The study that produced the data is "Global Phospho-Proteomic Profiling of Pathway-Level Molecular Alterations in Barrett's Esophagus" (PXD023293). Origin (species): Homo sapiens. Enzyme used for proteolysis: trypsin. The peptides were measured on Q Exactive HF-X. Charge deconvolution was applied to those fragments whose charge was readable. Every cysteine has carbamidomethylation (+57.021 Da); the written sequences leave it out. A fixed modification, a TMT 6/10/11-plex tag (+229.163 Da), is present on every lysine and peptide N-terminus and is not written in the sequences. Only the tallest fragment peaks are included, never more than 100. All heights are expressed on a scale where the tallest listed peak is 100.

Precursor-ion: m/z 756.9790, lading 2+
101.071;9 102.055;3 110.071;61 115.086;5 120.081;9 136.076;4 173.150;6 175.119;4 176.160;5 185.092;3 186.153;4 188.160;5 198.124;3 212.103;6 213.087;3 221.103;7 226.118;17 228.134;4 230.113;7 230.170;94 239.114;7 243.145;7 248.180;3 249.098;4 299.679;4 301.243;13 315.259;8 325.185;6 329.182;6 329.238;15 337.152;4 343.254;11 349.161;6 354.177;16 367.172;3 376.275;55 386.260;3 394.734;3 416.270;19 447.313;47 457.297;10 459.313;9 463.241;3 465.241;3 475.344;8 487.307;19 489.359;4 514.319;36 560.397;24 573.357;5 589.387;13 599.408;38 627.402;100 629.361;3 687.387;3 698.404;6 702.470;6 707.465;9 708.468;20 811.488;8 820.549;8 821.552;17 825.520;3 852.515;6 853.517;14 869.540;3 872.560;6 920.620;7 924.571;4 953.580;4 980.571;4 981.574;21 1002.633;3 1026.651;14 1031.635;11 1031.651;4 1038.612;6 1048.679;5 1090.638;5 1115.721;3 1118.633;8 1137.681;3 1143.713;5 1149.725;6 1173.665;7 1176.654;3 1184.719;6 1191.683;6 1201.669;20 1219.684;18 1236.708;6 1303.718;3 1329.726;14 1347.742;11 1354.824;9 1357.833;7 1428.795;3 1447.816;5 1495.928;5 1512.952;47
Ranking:
* VSAPNLLNVK (prob. 99%)
Calculated monoisotopic mass: 1511.9441 Da; Precursor error: -0.4 ppm; Matched intensity: 30%; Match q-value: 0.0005; Source protein: Ribosome quality control complex subunit NEMF (NEMF, O60524); Species: Homo sapiens; Order taken from the database: P4-N5
Identified fragments:
ion	m/z
cleaved tag	230.170
a(1)	301.243
b(1)	329.238
y(1)	376.275
b(2)	416.270
a(3)	459.313
y(2)	475.344
b(3)	487.307
y(3)	589.387
b(5)	698.404
y(4)	702.470
b(6)	811.488
b(7)	924.571
y(7)	1026.651
b(8)	1038.612
b(9)	1137.681
y(9)	1184.719
parent	1512.952